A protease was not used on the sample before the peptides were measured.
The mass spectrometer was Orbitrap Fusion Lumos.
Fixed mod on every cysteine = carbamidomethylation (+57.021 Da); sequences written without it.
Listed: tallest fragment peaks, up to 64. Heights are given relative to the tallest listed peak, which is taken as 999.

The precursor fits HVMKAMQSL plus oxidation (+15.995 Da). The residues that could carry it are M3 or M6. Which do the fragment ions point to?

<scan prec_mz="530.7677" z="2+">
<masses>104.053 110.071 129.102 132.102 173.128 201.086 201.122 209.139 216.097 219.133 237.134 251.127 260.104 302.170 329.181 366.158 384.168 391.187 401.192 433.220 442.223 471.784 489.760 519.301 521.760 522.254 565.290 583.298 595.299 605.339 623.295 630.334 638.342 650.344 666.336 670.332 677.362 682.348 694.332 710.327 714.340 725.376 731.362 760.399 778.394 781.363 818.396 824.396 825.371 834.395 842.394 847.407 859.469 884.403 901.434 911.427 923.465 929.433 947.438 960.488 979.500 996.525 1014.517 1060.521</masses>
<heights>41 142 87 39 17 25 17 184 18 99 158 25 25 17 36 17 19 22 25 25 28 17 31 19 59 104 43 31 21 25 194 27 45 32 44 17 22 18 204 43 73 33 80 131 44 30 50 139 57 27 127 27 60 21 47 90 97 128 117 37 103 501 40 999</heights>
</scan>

The peptide is HVM(ox)KAMQSL, with the modification on M3. The evidence from b3 at 384.168, b5 at 583.298 and y6 at 677.362 fits M3 and not M6.

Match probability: 99%
Identified fragments:
m/z 132.102: y1
m/z 219.133: y2
m/z 677.362: y6
m/z 824.396: y7
m/z 923.465: y8
m/z 237.134: b2
m/z 384.168: b3
m/z 583.298: b5
m/z 714.340: b6
m/z 842.394: b7
m/z 929.433: b8
m/z 201.122: y2-18
m/z 329.181: y3-18
m/z 760.399: y7-64
m/z 859.469: y8-64
m/z 366.158: b3-18
m/z 519.301: b5-64
m/z 565.290: b5-18
m/z 650.344: b6-64
m/z 778.394: b7-64
m/z 825.371: b7-17
m/z 911.427: b8-18
m/z 209.139: a2
m/z 901.434: a8
m/z 521.760: precursor-18^2+
m/z 522.254: precursor-17^2+
m/z 1060.521: precursor
m/z 104.053: imm(M)
m/z 110.071: imm(H)